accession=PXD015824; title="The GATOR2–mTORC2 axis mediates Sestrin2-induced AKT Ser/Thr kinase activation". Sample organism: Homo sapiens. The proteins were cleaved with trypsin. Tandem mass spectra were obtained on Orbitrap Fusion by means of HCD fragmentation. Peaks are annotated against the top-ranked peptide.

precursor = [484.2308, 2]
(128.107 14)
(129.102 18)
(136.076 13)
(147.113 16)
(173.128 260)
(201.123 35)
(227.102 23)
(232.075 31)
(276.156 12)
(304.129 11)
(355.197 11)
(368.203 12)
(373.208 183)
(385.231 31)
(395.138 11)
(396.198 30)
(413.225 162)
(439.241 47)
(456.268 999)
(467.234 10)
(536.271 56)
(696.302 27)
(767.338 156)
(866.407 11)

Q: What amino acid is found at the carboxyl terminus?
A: K, that is, lysine.

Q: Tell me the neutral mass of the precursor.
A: 966.447 Da. Working: subtract the proton mass 1.00728 from the m/z, then multiply by 2.

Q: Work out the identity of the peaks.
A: y1 at 147.11, y2 at 276.16, y3 at 373.21, y4 at 536.27, y5 at 696.30, y6 at 767.34, y7 at 866.41, b2 at 201.12, y1-H2O at 129.10, y3-H2O at 355.20, a2 at 173.13, internal AC[+57.0215]Y at 395.14, Imm-Y at 136.08

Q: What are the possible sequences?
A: TVAC[+57.0215]YPEK
Probability correct: 0.99

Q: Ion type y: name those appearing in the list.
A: y1, y2, y3, y4, y5, y6 and y7.

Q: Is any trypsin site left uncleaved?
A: It has none.

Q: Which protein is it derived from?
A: Sestrin-2 (SESN2, P58004), residues 427 to 434.

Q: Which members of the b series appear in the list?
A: b2.